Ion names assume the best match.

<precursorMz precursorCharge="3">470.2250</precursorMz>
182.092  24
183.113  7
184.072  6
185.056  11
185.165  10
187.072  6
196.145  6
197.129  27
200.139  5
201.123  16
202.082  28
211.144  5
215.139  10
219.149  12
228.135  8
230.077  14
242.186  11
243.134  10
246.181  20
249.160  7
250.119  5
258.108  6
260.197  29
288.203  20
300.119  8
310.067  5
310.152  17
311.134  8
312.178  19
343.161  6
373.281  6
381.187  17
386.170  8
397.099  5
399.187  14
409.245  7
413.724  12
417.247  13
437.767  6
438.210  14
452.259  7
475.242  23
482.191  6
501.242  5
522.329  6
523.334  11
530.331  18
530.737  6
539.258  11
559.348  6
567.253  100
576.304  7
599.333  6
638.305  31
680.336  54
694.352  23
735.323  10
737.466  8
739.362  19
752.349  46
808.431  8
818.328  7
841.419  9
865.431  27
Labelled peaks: 312.18 (y2), 475.24 (y3), 638.31 (y4), 752.35 (y5), 865.43 (y6), 202.08 (b2), 735.32 (y5-NH3), 184.07 (b2-H2O), 185.06 (b2-NH3), 343.16 (int NDL)
Best match: SNNDLLNYYHR [almost certain]
Modified residues: none; Elemental formula: C61H89N19O20; Theoretical neutral mass: 1407.6531 Da; Precursor error: +0.0 ppm; Bonds covered: 6 of 10; Protein: Bacteriochlorophyllide d C-20 methyltransferase (bchU, Q8KGE0); Position in protein: 2-12; Species: Chlorobaculum tepidum

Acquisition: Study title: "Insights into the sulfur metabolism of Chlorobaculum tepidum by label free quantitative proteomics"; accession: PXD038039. Sample organism: Chlorobaculum tepidum TLS. Conditions of this sample: material: extracellular sulfur globules; time: 40 hours post incubation. Proteolytic enzyme: trypsin. Fragmentation type: HCD.